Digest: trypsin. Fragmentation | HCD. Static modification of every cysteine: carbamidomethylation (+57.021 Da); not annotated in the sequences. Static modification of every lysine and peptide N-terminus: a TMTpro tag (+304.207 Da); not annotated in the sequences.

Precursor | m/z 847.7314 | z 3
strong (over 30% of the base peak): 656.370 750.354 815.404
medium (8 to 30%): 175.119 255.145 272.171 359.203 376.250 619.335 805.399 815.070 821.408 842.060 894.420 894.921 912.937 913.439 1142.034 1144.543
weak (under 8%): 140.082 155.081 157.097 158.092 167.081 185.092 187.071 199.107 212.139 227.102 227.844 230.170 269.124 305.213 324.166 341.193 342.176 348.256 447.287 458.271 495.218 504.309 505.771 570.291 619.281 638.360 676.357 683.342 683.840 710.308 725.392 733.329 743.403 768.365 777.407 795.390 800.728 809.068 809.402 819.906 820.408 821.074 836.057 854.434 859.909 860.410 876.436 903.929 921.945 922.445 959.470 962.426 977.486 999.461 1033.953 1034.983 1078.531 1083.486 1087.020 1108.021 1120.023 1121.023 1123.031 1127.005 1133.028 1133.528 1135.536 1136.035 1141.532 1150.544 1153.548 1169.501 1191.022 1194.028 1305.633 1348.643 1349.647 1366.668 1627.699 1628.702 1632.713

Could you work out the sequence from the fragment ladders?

Charge 3+ and m/z 847.7314 put the neutral mass of the precursor at 2540.172 Da.

For the y series, read from the C-terminus and start from water plus a proton (19.018):
y1 175.119: +156.101 = R
y2 272.171: +97.052 = P
y3 359.203: +87.032 = S
y4 458.271: +99.068 = V
y6 656.370: +198.099 = a gap consistent with P + T
From: last y ion; to: whole peptide (MH+); difference: 1884.81 = a gap that this step does not resolve

b series, reading in from the N-terminus, initial value a proton (1.007):
b1 376.250: +375.243 = A with the terminal +304.21
b2 447.287: +71.037 = A
b3 504.309: +57.022 = G
b4 619.335: +115.026 = D
b5 676.357: +57.022 = G
b6 805.399: +129.042 = E
b7 876.436: +71.037 = A
b8 977.486: +101.050 = T
b9 1078.531: +101.045 = T

Joining the ladders at b 1078.531 and y 656.370: 807.29 = a gap that this step does not resolve

Result: AAGDGEATT[807.29 Da][198.099 Da]VSPR, incomplete where a mass is shown.

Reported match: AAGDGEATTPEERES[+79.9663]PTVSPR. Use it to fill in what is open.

807.29: PEERES[+79.9663], 807.280 by calculation
198.099: PT, 198.100 by calculation
Whole peptide: calculated 2540.172 Da, measured 2540.172.

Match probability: 99%
Peak identities: 158.09 = y1-NH3, 175.12 = y1, 255.15 = y2-NH3, 272.17 = y2, 305.21 = intact tag, 341.19 = y3-H2O, 342.18 = y3-NH3, 348.26 = a1, 359.20 = y3, 376.25 = b1, 447.29 = b2, 458.27 = y4, 504.31 = b3, 505.77 = y9-H3PO4²⁺, 570.29 = y10-H3PO4²⁺, 619.28 = y10²⁺, 619.34 = b4, 638.36 = y6-H2O, 656.37 = y6, 676.36 = b5, 683.34 = y12-H3PO4²⁺, 683.84 = y12-H3PO4²⁺ iso1, 725.39 = y7-H3PO4, 777.41 = a6, 795.39 = b13²⁺, 805.40 = b6, 815.07 = p-H3PO4³⁺, 819.91 = y15-H3PO4²⁺, 820.41 = y15-H3PO4²⁺ iso1, 842.06 = p-NH3³⁺, 854.43 = y8-H3PO4, 859.91 = b14²⁺, 876.44 = b7, 894.42 = b15-H3PO4²⁺, 894.92 = b15-H3PO4²⁺ iso1, 912.94 = y17-H3PO4²⁺, 913.44 = y17-H3PO4²⁺ iso1, 959.47 = b8-H2O, 977.49 = b8, 1033.95 = b17-NH3²⁺, 1078.53 = b9, 1127.01 = b19-NH3²⁺